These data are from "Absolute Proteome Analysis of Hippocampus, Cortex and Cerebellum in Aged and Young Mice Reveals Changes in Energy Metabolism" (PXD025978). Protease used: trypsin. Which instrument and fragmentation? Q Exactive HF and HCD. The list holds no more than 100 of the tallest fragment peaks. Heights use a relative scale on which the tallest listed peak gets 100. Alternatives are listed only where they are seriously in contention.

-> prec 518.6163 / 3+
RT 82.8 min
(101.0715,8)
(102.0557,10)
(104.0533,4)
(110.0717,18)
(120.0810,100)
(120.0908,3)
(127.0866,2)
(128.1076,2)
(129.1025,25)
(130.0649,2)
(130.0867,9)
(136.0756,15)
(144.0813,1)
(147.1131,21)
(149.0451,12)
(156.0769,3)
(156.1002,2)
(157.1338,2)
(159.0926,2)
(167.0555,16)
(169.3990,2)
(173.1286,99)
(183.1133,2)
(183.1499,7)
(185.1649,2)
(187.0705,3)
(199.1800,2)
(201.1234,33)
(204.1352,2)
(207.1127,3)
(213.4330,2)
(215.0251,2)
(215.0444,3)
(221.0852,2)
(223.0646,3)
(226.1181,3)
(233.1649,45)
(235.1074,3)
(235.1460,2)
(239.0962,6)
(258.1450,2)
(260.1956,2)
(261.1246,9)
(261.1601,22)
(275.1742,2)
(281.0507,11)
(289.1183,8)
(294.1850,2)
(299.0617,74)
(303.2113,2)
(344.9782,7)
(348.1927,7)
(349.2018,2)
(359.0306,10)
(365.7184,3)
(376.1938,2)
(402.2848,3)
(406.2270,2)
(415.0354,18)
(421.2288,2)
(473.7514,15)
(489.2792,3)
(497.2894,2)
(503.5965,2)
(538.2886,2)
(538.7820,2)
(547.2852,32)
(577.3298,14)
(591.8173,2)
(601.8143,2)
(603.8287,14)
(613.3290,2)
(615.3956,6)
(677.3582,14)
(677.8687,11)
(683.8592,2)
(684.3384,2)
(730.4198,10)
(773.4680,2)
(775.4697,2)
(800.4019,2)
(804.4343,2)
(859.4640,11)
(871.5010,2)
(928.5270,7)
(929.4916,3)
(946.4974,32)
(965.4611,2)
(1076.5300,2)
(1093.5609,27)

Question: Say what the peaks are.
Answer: y1 147.1131, y2 303.2113, y3 402.2848, y5 615.3956, y6 730.4198, y6^2+ 365.7184, y7 859.4640, y8 946.4974, y8^2+ 473.7514, y9 1093.5609, y9^2+ 547.2852, y10^2+ 603.8287, y11^2+ 677.3582, b2 201.1234, b3 348.1927, y1-H2O 129.1025, y1-NH3 130.0867, y7-H2O^2+ 421.2288, y9-NH3 1076.5300, b2-H2O 183.1133, a2 173.1286, internal FS-CO 207.1127, internal LF-CO 233.1649, internal FS 235.1074, internal LF 261.1601, E immonium 102.0557, F immonium 120.0810

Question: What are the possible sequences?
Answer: SLFLFSEDNVVRK (0.99)

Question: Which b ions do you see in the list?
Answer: b2 and b3.

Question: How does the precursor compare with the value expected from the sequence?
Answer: That is an error of +1.4 ppm, since the calculated m/z is 518.6156.

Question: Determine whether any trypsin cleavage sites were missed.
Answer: 1 missed: after R12.

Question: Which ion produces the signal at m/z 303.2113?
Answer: The ion at m/z 303.2113 is y2, corresponding to the last 2 residues (RK), charge 1+.